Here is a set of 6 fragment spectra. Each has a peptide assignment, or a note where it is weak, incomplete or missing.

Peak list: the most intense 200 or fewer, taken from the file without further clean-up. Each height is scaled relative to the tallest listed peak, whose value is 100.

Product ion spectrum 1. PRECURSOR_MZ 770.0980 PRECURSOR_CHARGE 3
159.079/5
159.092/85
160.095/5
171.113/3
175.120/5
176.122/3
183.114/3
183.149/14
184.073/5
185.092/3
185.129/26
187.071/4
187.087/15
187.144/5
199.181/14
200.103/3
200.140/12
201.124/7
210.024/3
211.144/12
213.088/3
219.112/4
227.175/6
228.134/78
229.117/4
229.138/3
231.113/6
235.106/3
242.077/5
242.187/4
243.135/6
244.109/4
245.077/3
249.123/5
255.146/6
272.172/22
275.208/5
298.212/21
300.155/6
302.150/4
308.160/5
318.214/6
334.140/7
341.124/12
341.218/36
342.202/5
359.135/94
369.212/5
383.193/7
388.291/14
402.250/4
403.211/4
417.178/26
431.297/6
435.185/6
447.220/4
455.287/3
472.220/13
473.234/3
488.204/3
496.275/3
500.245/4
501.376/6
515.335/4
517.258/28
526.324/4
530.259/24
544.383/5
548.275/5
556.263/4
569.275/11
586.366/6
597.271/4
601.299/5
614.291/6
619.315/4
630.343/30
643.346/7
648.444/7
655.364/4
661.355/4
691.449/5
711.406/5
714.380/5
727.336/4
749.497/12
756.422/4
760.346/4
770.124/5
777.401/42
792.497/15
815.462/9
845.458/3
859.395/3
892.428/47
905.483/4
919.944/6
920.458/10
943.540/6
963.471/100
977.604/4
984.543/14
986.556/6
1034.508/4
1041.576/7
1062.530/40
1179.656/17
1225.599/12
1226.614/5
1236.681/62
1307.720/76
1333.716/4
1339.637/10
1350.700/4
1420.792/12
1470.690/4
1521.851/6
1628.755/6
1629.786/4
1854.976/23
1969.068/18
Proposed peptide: unidentified
Measured neutral mass: 2307.272 Da

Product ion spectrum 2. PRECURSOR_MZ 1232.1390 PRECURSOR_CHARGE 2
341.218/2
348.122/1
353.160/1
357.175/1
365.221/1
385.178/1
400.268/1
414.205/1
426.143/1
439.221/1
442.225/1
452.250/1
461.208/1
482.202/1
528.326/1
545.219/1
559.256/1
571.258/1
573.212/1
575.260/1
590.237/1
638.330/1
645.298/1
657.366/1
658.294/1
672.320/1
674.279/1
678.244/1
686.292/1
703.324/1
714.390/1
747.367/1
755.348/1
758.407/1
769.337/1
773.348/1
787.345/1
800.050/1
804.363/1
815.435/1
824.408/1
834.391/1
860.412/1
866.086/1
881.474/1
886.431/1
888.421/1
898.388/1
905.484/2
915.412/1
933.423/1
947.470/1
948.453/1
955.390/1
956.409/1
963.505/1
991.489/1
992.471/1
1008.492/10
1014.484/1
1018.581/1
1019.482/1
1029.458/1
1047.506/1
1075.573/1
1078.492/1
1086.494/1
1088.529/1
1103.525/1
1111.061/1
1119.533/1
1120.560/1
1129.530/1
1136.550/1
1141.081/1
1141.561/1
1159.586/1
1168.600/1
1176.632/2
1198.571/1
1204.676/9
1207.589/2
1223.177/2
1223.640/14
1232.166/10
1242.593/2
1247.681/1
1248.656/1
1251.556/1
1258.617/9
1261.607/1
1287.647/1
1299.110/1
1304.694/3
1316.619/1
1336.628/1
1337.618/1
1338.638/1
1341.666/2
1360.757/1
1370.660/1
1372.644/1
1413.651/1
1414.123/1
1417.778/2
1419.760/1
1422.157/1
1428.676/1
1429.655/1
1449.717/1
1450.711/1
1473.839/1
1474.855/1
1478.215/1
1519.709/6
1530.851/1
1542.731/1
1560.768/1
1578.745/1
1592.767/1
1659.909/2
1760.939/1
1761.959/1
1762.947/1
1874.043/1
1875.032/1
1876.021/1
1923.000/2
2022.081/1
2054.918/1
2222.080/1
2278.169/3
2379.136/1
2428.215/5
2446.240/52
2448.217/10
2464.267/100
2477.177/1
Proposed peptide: no peptide assigned
Measured neutral mass: 2462.263 Da

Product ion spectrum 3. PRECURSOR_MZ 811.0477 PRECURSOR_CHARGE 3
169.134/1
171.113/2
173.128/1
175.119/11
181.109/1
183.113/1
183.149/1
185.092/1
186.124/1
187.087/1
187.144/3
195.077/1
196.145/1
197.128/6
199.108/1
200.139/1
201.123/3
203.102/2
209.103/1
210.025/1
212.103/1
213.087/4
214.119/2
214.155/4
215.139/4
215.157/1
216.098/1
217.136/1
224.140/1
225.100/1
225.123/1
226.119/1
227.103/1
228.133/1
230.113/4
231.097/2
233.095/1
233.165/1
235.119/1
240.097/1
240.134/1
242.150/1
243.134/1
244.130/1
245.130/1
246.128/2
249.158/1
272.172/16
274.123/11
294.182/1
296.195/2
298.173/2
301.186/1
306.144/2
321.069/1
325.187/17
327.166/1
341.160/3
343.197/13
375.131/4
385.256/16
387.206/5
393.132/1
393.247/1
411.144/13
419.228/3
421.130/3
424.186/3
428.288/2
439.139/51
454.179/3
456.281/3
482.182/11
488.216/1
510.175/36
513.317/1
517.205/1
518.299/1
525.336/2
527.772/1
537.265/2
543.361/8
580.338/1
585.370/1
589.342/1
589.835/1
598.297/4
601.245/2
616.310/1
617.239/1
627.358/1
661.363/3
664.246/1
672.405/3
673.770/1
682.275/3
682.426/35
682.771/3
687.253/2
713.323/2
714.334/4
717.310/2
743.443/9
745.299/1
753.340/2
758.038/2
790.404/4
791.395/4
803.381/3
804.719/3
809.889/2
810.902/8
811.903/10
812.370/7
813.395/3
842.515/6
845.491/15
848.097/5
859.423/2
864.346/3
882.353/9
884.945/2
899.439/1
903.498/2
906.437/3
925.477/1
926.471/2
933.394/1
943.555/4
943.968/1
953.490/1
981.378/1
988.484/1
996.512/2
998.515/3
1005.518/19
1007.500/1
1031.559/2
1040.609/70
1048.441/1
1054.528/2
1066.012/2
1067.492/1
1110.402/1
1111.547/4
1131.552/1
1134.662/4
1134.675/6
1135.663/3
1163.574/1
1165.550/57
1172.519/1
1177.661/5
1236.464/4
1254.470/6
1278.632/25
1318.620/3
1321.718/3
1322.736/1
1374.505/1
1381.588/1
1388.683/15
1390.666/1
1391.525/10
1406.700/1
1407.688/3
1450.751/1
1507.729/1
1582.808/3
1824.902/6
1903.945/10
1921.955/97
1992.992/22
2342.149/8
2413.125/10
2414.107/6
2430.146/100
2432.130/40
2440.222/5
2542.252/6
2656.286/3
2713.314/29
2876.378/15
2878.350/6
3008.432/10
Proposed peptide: C(pyrocam)GTHAPGWMEGSHPTVAEGIVVR, probability 70%; else another sequence or form, probability 30%
Measured neutral mass: 2430.121 Da
Fragment ions: 175.119 y1, 226.119 int APG, 341.160 int PGW, 411.144 a4, 421.130 b4-H2O, 439.139 b4, 482.182 b9-H2O^2, 510.175 b5, 543.361 y5, 580.338 y11-H2O^2, 589.342 y11^2, 601.245 int PGWME, 661.363 y13^2, 664.246 b7, 672.405 y6, 687.253 b13-H2O^2, 743.443 y7, 842.515 y8, 943.555 y9, 981.378 b9, 988.484 y19-NH3^2, 1040.609 y10, 1110.402 b10, 1177.661 y11, 1236.464 b12-H2O, 1254.470 b12, 1321.718 y13, 1391.525 b13, 1450.751 y14, 1824.902 y17, 1903.945 y18-H2O, 1921.955 y18, 1992.992 y19

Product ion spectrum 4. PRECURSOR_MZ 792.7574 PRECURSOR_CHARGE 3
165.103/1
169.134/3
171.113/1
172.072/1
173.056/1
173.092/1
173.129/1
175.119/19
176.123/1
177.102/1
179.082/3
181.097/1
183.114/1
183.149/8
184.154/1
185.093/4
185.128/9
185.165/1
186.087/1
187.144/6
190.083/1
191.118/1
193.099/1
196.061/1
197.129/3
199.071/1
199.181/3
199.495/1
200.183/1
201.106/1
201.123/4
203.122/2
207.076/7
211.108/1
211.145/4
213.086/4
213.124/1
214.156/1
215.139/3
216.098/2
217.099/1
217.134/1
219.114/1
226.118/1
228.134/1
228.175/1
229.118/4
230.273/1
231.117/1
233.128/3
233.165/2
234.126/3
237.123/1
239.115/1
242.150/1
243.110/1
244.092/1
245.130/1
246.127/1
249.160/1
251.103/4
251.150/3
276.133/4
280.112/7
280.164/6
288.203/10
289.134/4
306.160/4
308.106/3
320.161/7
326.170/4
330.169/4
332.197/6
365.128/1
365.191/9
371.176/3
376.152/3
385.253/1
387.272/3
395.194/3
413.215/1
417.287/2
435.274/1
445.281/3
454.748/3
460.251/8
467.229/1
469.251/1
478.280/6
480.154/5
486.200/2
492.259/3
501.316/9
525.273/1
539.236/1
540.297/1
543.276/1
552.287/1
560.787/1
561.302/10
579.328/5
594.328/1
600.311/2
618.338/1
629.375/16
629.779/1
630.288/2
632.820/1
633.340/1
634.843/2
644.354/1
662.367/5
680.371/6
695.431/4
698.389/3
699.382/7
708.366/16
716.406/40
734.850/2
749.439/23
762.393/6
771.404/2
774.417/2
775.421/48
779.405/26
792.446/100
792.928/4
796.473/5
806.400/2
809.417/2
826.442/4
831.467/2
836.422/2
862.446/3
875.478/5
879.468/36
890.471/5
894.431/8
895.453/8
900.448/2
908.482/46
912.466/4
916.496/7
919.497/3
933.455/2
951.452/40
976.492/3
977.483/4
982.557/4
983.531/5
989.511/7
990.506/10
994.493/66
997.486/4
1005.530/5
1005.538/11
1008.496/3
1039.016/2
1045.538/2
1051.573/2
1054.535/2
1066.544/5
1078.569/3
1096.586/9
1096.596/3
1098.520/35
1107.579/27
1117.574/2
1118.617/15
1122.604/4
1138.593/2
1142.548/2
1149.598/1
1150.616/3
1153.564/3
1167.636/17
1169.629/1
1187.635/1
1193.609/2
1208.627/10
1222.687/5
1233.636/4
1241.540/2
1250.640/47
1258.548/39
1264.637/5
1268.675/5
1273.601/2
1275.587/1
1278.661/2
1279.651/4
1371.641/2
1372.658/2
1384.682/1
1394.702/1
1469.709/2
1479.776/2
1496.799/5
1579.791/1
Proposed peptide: LAFLLHTWNATLDYSQNVIR picked at isotope +1, probability 99%
Share of listed intensity explained: 28%; From protein: Cysteine--tRNA ligase, cytoplasmic (NEMVEDRAFT_v1g159064, A7RID2); Measured neutral mass: 2375.250 Da (M+1 peak); Order not shown by the fragments: L1-A2, L5-H6
Fragment ions: 175.119 y1, 176.123 y1 iso1, 185.128 b2, 288.203 y2, 330.169 int TLD, 332.197 b3, 387.272 y3, 417.287 a4, 445.281 b4, 501.316 y4, 539.236 int HTWN, 629.375 y5, 634.843 b11^2, 695.431 b6, 698.389 y6-H2O, 699.382 y6-NH3, 716.406 y6, 796.473 b7, 862.446 y7-NH3, 879.468 y7, 900.448 y15-H2O^2, 976.492 y8-H2O, 982.557 b8, 994.493 y8, 1096.596 b9, 1107.579 y9, 1150.616 b10-NH3, 1167.636 b10, 1208.627 y10, 1268.675 b11, 1479.776 b13-NH3, 1496.799 b13, 1579.791 y13

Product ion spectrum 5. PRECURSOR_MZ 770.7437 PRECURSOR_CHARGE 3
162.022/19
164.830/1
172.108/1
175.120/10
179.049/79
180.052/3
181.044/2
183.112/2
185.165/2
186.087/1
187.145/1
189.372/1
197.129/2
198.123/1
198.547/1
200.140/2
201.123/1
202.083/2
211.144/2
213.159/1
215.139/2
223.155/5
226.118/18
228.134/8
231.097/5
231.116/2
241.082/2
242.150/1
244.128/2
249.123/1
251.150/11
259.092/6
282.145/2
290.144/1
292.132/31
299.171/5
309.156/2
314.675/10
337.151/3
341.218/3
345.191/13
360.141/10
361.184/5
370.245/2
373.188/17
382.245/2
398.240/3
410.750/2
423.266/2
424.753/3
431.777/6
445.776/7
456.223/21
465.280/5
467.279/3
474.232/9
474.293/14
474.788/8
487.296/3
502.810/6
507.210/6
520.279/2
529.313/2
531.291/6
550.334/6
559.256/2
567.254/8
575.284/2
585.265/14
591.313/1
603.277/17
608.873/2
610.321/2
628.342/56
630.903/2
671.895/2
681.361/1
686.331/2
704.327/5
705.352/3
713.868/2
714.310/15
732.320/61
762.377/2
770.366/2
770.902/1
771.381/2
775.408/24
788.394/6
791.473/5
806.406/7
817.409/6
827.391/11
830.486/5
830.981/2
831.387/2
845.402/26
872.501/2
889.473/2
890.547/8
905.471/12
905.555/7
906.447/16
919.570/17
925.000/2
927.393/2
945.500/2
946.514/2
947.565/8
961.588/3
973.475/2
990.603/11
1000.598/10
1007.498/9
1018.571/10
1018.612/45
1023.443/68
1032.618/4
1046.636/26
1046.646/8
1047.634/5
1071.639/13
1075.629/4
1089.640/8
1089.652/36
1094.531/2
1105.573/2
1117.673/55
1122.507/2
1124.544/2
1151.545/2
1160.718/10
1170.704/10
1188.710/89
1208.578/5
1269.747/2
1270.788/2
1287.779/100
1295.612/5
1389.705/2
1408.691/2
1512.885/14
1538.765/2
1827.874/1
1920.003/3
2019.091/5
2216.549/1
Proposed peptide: HIKPTTIVGVAAVPGAFTEEIC(cam), probability 99%
Precursor mass error: +0.1 ppm; Share of listed intensity explained: 51%; Measured neutral mass: 2309.209 Da; Specificity: one end was not made by the enzyme; Order not shown by the fragments: H1-I2, K3-I7, P14-A16, T18-E20
Fragment ions: 179.049 y1, 180.052 y1 iso1, 185.165 int IV-CO, 187.145 int TI-CO, 197.129 int VP, 213.159 int IV, 215.139 int TI, 223.155 a2, 226.118 int PGA, 228.134 int GVA, 231.097 int TE, 241.082 int EE-H2O, 242.150 int VAA, 249.123 int FT, 251.150 b2, 259.092 int EE, 292.132 y2, 299.171 int GVAA, 341.218 int VAAV, 360.141 int TEE, 373.188 int PGAF, 445.776 b8^2, 465.280 b9-H2O^2, 474.232 int PGAFT, 507.210 int FTEE, 550.334 b11-H2O^2, 603.277 int PGAFTE, 791.473 b7, 830.486 b17^2, 830.981 b17^2 iso1, 872.501 b18-NH3^2, 890.547 b8, 919.570 a9, 947.565 b9, 1023.443 y9, 1046.636 b10, 1047.634 b10 iso1, 1117.673 b11, 1122.507 y10, 1160.718 a12, 1170.704 b12-H2O, 1188.710 b12, 1287.779 b13, 1512.885 b16, 2019.091 b20

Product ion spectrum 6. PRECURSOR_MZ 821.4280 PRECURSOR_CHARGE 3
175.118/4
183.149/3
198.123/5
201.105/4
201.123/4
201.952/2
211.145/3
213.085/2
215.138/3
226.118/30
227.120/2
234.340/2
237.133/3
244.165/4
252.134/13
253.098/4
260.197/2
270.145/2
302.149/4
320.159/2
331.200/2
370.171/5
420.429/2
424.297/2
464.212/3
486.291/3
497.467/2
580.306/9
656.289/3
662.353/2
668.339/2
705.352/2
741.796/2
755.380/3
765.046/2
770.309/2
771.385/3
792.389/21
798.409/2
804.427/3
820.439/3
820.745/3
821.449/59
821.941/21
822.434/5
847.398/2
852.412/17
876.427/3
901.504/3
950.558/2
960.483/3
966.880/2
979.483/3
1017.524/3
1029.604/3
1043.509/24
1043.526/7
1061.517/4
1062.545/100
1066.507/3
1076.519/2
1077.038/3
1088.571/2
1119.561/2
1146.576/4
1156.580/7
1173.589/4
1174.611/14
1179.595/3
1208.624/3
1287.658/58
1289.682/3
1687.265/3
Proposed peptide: SPANPLPDPATLPQPISNEDFLK picked at isotope +1, probability 90%
Share of listed intensity explained: 60%; From protein: Alkylglycerone-phosphate synthase (NEMVEDRAFT_v1g240794, A7RUJ7); Measured neutral mass: 2461.262 Da (M+1 peak); Order not shown by the fragments: S1-N4, P5-L6, P7-D8, P9-A10, P13-Q14, P15-I16, S17-F21, L22-K23
Fragment ions: 183.149 int PL-CO, 198.123 int PQ-CO, 201.123 int IS, 211.145 int PL, 213.085 int PD, 215.138 int TL, 226.118 int PQ, 227.120 int PQ iso1, 252.134 int PAT-H2O, 260.197 y2, 270.145 int PAT, 370.171 b4, 580.306 b6, 656.289 int PISNED, 792.389 b8, 852.412 y7, 960.483 b10, 1043.509 b11-H2O, 1061.517 b11, 1062.545 y9, 1173.589 y10-NH3, 1174.611 b12, 1287.658 y11

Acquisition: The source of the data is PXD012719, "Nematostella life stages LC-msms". Source organism: Nematostella vectensis. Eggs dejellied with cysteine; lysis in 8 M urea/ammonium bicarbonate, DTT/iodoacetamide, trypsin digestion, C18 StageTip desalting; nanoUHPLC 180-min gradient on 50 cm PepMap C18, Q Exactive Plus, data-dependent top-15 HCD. Digestion of the proteins employed trypsin. These are deconvoluted peaks, so an ion of higher charge, the precursor included, can appear at its 1+ m/z.